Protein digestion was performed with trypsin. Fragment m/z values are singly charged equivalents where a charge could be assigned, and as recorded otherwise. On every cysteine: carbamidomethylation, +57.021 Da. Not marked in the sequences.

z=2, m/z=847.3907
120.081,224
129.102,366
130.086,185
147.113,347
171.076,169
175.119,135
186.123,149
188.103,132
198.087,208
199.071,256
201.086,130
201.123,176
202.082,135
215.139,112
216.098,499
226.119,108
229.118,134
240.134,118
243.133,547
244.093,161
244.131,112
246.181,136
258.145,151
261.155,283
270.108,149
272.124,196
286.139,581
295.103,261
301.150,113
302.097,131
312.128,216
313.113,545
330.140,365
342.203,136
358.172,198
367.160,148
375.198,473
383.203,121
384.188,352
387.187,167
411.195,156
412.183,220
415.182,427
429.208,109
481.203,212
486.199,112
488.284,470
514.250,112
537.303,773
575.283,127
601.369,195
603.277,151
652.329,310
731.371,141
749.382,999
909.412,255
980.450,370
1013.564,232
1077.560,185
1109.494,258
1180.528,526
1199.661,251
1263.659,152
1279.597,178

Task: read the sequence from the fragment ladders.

Taking the precursor at m/z 847.3907 with its charge of 2+, we get a neutral mass of 1692.767 Da.

For the y series, read from the C-terminus and start from water plus a proton (19.018):
y1 147.113: +128.095 = K
y2 246.181: +99.068 = V
y? 537.303: +291.122 = a gap, perhaps Q + Y
y? 652.329: +115.026 = D
y? 749.382: +97.053 = P
y? 909.412: +160.030 = C(+57.02)
y? 980.450: +71.038 = A
y? 1109.494: +129.044 = E
y? 1180.528: +71.034 = A
y? 1279.597: +99.069 = V
Beyond the last y ion, up to the whole peptide (MH+): 414.18 = a stretch that the mass alone does not identify

In the b series, reading runs from the N-terminus and begins at a proton (1.007):
b? 286.139: +285.132 = a gap, perhaps E + R, or V + W
b? 415.182: +129.043 = E
b? 514.250: +99.068 = V

The steps fix [285.132 Da]EVAEACPD[291.122 Da]VK, where a mass stands for residues that they leave open.

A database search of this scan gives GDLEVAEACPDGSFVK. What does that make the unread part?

- GDL: calculated 285.132, observed 285.132
- GSF: calculated 291.122, observed 291.122
Total: 1692.767 Da calculated, 1692.767 Da from the precursor.

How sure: near certain
Annotated peaks:
ion	m/z
imm F	120.08
y1-H2O	129.10
y1-NH3	130.09
y1	147.11
y2	246.18
a3	258.15
int(PDG)	270.11
int(AEA)	272.12
b3	286.14
int(LEV)	342.20
a4	387.19
b4	415.18
b5	514.25
y5	537.30
int(PDGSFV)	603.28
y6	652.33
y7-H2O	731.37
y7	749.38
y8	909.41
y9	980.45
y10	1109.49
y11	1180.53
y12	1279.60